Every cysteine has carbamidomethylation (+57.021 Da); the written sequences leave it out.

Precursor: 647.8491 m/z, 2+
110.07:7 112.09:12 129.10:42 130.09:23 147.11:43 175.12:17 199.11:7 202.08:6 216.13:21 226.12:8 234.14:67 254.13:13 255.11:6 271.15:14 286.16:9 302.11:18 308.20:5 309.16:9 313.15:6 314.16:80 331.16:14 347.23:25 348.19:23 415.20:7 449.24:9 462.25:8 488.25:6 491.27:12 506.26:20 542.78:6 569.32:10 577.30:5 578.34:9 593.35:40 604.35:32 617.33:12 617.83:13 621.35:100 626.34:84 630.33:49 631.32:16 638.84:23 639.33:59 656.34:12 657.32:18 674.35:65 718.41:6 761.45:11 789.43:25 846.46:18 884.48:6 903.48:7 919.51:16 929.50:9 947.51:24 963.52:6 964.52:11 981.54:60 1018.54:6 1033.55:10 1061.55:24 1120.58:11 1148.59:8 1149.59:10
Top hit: (carb)-NRPPLPAGTNSK, 99%
Modifications: carbamylation on the N-terminus
Calculated monoisotopic mass: 1293.6789 Da
Matched intensity: 72%
Species: Homo sapiens
Precursor neutral mass: 1293.684 Da
Residues whose order the peaks leave open: P4-L5
Annotated peaks:
imm R-NH3: 112.09
y1-H2O: 129.10
y1-NH3: 130.09
y1: 147.11
internal NS: 202.08
y2-H2O: 216.13
internal PAG: 226.12
y2: 234.14
a2: 286.16
internal PPL: 308.20
b2: 314.16
y3-NH3: 331.16
y3: 348.19
y4: 449.24
y5-H2O: 488.25
y10++: 491.27
y5: 506.26
y11++: 569.32
y6: 577.30
a5: 593.35
b5: 621.35
prec-H2O++: 638.84
prec-NH3++: 639.33
y7-H2O: 656.34
y7-NH3: 657.32
y7: 674.35
a7: 761.45
b7: 789.43
b8: 846.46
y9: 884.48
a9: 919.51
b9-H2O: 929.50
b9: 947.51
y10-H2O: 963.52
y10-NH3: 964.52
y10: 981.54
a10: 1033.55
b10: 1061.55
a11: 1120.58
b11: 1148.59
b11 M+1: 1149.59

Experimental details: Source organism: Homo sapiens. Recorded for this sample: material: cell line; strain: SNU119. enzyme=trypsin. Fragmented using HCD.